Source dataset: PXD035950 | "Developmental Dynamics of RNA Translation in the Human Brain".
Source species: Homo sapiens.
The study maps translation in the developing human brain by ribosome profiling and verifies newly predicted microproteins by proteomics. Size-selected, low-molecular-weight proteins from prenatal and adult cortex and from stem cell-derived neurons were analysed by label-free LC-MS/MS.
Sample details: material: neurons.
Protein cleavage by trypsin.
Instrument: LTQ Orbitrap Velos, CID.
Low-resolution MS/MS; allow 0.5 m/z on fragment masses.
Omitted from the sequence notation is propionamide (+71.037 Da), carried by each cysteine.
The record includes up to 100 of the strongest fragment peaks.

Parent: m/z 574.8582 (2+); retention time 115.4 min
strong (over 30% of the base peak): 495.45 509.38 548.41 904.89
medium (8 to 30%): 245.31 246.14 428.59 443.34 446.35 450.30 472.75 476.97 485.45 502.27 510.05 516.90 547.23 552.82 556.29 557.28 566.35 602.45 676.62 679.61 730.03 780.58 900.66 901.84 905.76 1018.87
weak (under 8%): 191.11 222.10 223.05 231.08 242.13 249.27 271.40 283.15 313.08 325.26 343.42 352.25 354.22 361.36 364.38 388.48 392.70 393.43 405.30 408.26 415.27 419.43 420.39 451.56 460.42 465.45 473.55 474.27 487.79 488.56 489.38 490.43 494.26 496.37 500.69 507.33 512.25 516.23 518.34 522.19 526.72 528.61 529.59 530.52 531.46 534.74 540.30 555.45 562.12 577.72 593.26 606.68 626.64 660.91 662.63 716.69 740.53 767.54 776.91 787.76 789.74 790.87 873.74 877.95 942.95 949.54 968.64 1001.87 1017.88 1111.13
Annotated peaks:
245.31 y2 +LL
900.66 y8
1001.87 y9 +T
249.27 b2 +FT
490.43 b4 +IK
904.89 b8
509.38 b9^2+ +L
740.53 b7-NH3
901.84 y8 13C
905.76 b8 13C
Top candidate: FTIKPLGFLL (secure)
Molecular formula: C59H93N11O12; Error: +1.2 ppm; Explained intensity: 18%; Bond coverage: 5 of 9; Protein match: Putative phospholipase B-like 2 (PLBD2, Q8NHP8); Protein positions: 207-216; Species: Homo sapiens; Precursor neutral mass: 1147.702 Da; Cleavage: one end was not made by the enzyme; Residues whose order the peaks leave open: I3-K4, P5-F8